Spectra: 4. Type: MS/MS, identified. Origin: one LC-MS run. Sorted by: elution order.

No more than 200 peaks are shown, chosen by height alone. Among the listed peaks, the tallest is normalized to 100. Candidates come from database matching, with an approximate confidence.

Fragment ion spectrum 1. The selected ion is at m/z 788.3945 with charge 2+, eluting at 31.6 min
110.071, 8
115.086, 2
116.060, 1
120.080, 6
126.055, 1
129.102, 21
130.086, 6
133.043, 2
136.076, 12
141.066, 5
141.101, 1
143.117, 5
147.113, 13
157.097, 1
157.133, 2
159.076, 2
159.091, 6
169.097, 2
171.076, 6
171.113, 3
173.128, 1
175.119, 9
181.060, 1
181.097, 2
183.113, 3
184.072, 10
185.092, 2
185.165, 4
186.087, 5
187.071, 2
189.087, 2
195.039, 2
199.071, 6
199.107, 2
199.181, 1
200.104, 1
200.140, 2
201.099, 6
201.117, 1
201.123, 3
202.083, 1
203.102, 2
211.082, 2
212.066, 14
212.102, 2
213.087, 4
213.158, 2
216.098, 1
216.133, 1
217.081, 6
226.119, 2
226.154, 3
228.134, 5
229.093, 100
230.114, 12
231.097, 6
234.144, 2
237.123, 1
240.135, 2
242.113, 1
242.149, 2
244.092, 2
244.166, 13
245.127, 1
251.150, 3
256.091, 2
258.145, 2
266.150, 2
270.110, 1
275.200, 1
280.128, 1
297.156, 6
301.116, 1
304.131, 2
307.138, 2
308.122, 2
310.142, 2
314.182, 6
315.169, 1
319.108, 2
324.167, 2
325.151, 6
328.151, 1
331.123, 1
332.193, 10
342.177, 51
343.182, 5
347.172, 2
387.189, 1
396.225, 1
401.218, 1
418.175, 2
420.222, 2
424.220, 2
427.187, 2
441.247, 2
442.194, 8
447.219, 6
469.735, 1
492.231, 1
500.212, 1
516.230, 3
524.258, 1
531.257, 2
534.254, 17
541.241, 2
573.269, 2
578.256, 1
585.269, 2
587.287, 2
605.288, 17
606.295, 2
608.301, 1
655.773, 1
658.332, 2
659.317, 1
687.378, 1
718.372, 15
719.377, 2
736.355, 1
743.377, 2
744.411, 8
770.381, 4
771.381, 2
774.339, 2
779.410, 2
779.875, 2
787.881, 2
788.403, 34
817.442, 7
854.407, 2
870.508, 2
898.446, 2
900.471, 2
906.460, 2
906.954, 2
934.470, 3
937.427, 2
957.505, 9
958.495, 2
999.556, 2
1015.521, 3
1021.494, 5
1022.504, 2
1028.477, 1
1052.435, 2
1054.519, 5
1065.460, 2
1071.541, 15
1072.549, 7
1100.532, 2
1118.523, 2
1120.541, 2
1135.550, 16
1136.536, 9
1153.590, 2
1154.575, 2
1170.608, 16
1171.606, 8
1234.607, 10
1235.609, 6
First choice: NNIVNGM[+15.9949]VLASDGQK (99%)
Modified residues: oxidation on M7; Theoretical neutral mass: 1574.7723 Da; Protein match: isoleucine--tRNA ligase (PTTT1_LOCUS22731, A0A8J9X4S7)
Annotated peaks:
y1-H2O	129.102
y1-NH3	130.086
int. AS-H2O	141.066
y1	147.113
int. AS	159.076
int. IV-CO	185.165
int. GQ	186.087
int. NI-CO	200.140
a2	201.099
b2-H2O	211.082
b2-NH3	212.066
int. IV	213.158
int. NI	228.134
b2	229.093
y2-NH3	258.145
int. DGQ	301.116
int. GM[+15.9949]V	304.131
a3	314.182
y3-NH3	315.169
int. NGM[+15.9949]	319.108
b3-H2O	324.167
b3-NH3	325.151
int. ASDG	331.123
y3	332.193
b3	342.177
b3+i	343.182
int. LASD	387.189
int. VNGM[+15.9949]	418.175
b4-NH3	424.220
b4	441.247
y4	447.219
y5	534.254
y6	605.288
y6+i	606.295
y7	718.372
y7+i	719.377
precursor-NH3^2	779.875
y8	817.442
y10-CH4SO	957.505
y10	1021.494
y10+i	1022.504
y11-CH4SO	1071.541
y11-CH4SO+i	1072.549
y11-NH3	1118.523
y11	1135.550
y12-CH4SO	1170.608
y12-CH4SO+i	1171.606
y12	1234.607
y12+i	1235.609

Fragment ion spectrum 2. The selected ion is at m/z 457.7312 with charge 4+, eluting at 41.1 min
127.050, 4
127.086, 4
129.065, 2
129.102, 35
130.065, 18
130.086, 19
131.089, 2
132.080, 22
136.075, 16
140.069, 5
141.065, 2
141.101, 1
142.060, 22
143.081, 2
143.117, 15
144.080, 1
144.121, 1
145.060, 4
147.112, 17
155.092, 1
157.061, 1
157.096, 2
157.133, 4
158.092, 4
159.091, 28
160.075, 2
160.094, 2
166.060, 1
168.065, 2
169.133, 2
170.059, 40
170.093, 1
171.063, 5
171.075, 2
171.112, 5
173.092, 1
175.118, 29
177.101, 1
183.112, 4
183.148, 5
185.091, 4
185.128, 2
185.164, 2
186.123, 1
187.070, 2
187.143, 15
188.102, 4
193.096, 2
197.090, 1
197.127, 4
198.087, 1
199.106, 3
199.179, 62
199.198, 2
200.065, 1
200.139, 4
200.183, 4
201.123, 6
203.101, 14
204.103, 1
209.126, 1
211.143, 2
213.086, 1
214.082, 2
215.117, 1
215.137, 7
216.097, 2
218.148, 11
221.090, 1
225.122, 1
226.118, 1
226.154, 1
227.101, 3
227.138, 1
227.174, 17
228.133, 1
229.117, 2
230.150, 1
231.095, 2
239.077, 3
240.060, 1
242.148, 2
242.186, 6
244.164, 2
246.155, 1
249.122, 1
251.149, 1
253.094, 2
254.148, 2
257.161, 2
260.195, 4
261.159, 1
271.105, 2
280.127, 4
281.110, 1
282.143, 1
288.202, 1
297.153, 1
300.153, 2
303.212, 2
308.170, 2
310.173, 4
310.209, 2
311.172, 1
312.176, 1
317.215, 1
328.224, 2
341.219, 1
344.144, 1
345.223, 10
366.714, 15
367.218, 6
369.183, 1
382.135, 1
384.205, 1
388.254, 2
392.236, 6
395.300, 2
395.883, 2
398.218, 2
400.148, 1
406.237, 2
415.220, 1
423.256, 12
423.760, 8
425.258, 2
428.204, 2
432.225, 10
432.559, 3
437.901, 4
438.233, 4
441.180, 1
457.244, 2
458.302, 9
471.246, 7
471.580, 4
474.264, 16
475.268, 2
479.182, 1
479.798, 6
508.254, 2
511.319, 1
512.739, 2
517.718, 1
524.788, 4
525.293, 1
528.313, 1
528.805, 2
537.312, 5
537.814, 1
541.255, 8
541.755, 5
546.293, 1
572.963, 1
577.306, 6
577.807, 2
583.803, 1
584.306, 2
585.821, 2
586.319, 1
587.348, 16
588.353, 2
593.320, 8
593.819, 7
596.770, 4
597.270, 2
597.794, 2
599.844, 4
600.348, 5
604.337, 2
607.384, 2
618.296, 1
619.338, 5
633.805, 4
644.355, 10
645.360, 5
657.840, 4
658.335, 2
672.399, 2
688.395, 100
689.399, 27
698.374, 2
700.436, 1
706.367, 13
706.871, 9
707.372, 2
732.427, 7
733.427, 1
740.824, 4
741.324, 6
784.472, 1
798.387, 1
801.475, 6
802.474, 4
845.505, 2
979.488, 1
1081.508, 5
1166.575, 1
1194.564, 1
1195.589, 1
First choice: WTEPEHDRFLEGLAK (90%)
Modified residues: none; Theoretical neutral mass: 1826.8951 Da; Protein match: Uncharacterized protein (PHATRDRAFT_49838, B7GC08)
Annotated peaks:
y1-H2O	129.102
y1-NH3	130.086
y1-NH3+i	131.089
y1	147.112
immonium W	159.091
immonium W+i	160.094
y2-H2O	200.139
y2-NH3	201.123
y2	218.148
y4	388.254
y10^3	395.883
y12^3	471.246
y12^3+i	471.580
b8-NH3^2	517.718
y9^2	524.788
y9^2+i	525.293
y10^2	593.320
y10^2+i	593.819
y11^2	657.840
y12^2	706.367
y12^2+i	706.871
y12^2+2i	707.372
b12-NH3^2	740.824
b12-NH3^2+i	741.324

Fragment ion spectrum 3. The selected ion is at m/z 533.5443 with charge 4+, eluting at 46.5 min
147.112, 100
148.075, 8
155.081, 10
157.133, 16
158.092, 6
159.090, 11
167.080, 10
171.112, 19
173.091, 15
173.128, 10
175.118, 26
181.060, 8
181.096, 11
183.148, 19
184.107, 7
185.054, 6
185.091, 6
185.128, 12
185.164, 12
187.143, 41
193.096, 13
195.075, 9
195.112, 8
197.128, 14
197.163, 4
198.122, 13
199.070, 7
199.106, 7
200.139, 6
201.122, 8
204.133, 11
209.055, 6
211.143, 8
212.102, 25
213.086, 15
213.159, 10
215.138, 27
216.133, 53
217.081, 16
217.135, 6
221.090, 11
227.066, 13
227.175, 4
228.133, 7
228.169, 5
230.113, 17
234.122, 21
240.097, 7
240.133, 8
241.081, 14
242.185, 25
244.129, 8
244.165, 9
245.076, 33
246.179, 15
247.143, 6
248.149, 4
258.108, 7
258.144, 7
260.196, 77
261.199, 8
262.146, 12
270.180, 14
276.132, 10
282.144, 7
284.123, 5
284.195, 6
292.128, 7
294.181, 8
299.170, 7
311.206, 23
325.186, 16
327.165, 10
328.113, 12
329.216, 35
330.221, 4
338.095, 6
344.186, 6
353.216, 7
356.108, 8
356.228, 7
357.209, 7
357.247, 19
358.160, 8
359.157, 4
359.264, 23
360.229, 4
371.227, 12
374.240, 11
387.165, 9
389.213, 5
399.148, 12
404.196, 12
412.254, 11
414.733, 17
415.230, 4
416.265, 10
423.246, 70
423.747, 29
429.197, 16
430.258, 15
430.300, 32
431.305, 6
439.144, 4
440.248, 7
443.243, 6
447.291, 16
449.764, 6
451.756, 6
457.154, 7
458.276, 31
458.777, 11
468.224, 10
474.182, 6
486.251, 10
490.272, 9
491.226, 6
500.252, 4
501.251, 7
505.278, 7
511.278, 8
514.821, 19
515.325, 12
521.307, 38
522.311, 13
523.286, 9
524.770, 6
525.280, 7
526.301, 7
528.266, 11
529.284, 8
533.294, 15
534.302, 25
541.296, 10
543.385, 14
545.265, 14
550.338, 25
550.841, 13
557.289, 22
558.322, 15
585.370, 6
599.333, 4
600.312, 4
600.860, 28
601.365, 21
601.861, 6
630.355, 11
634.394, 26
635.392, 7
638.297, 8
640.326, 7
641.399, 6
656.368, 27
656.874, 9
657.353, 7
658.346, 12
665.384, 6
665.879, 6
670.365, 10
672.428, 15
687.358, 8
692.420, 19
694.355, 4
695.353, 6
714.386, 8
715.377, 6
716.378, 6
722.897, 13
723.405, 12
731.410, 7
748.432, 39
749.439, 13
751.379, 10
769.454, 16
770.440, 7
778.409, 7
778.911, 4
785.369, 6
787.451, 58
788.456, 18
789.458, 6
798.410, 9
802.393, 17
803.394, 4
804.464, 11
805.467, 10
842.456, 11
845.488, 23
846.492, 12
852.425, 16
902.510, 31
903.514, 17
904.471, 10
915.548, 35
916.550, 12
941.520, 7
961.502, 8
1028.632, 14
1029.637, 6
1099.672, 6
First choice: SKLTQEDETALKDEIAVLK (99%)
Modified residues: none; Theoretical neutral mass: 2130.1420 Da; Protein match: non-specific serine/threonine protein kinase (PTTT1_LOCUS46701, A0A8J9SF17)
Annotated peaks:
y1	147.112
b2-H2O	198.122
b2-NH3	199.106
b2	216.133
b2+i	217.135
y2-H2O	242.185
y2	260.196
y2+i	261.199
int. IAV	284.195
b3-H2O	311.206
b3	329.216
b3+i	330.221
b6^2	344.186
int. LKD	357.209
int. DEI	358.160
int. TQE	359.157
y3	359.264
b4-H2O	412.254
int. DEIA	429.197
y4	430.300
y4+i	431.305
y8-NH3^2	449.764
y8^2	458.276
y8^2+i	458.777
int. TQED	474.182
int. LKDE	486.251
y9^2	514.821
y9^2+i	515.325
y14^3	525.280
precursor-NH3^4	529.284
b5-NH3	541.296
y5	543.385
y10^2	550.338
y10^2+i	550.841
b5	558.322
y11^2	600.860
y11^2+i	601.365
y12-H2O^2	656.368
y12-H2O^2+i	656.874
y12^2	665.384
y6	672.428
b6	687.358
y13-NH3^2	714.386
y13^2	722.897
y13^2+i	723.405
y14-H2O^2	778.409
y14-H2O^2+i	778.911
b7-NH3	785.369
y7	787.451
y7+i	788.456
y7+2i	789.458
b7	802.393
b7+i	803.394
y8	915.548
y8+i	916.550
y9	1028.632
y9+i	1029.637
y10	1099.672

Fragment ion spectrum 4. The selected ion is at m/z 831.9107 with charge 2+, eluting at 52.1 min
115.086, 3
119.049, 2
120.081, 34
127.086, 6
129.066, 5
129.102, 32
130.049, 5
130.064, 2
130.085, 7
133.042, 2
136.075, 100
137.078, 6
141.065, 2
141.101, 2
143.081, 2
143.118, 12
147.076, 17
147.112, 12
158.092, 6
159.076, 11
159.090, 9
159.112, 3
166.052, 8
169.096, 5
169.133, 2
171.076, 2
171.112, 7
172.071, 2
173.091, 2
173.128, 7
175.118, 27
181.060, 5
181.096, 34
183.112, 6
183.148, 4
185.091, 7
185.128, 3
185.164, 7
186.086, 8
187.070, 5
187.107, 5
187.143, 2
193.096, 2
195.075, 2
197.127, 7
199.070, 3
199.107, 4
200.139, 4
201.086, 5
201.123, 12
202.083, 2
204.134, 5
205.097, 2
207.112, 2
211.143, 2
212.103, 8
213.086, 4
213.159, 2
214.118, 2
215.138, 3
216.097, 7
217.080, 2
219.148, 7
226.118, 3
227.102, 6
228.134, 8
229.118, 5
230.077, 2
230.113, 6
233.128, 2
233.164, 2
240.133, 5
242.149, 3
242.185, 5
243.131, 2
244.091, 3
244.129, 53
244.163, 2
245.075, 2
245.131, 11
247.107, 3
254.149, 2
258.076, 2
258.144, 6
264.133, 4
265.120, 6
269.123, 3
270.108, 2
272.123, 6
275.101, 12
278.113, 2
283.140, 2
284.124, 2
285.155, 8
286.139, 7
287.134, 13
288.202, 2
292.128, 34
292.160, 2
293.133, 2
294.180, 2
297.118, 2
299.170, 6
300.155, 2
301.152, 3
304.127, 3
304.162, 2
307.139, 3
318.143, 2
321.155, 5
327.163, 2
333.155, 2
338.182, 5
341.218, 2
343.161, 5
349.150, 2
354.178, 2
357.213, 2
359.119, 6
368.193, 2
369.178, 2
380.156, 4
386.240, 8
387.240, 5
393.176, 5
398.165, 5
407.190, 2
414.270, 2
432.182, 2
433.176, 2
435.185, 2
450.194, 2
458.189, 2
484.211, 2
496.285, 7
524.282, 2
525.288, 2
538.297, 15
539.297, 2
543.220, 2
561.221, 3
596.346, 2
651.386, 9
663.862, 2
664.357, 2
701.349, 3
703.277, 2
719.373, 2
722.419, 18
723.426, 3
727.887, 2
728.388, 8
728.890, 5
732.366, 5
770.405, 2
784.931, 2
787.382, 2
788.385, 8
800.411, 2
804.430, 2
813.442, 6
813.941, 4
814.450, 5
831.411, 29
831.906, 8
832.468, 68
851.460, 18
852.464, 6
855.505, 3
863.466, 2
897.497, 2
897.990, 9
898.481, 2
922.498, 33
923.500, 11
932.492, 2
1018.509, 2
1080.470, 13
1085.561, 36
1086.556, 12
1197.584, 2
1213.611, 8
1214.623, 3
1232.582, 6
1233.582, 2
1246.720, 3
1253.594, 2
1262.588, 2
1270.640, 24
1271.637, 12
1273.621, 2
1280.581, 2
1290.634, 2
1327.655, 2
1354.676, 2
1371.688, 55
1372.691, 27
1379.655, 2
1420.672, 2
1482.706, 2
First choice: YQTGQYAEALSLYR (99%)
Modified residues: none; Theoretical neutral mass: 1661.8049 Da; Protein match: Tetratricopeptide repeat protein (PTTT1_LOCUS31677, A0A8J9X8K7)
Annotated peaks:
immonium Y	136.075
immonium Y+i	137.078
int. TG-H2O	141.065
y1-NH3	158.092
int. TG	159.076
int. AE-CO	173.091
int. LS-CO	173.128
y1	175.118
int. LS-H2O	183.112
int. AL	185.128
int. GQ	186.086
int. AE	201.086
int. LS	201.123
int. QT-H2O	212.103
int. QT	230.113
a2	264.133
int. QTG-H2O	269.123
int. AEA	272.123
b2-NH3	275.101
int. QTG	287.134
b2	292.128
b2+i	293.133
y2-NH3	321.155
y2	338.182
int. GQY	349.150
b3	393.176
b4-NH3	433.176
int. YAEA	435.185
b4	450.194
y4	538.297
y4+i	539.297
y5	651.386
y6	722.419
y6+i	723.426
precursor^2	831.906
y7	851.460
y7+i	852.464
y8	922.498
y8+i	923.500
y9	1085.561
y9+i	1086.556
y10	1213.611
y10+i	1214.623
y11	1270.640
y11+i	1271.637
y12	1371.688
y12+i	1372.691
y13-NH3	1482.706

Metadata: The biological source of the sample is Phaeodactylum tricornutum. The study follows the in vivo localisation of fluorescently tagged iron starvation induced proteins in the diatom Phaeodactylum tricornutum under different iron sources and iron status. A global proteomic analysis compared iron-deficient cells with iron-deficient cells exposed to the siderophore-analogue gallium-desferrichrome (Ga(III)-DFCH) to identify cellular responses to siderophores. Sample details: material: cells. Digest: trypsin. Instrument | Q Exactive Plus.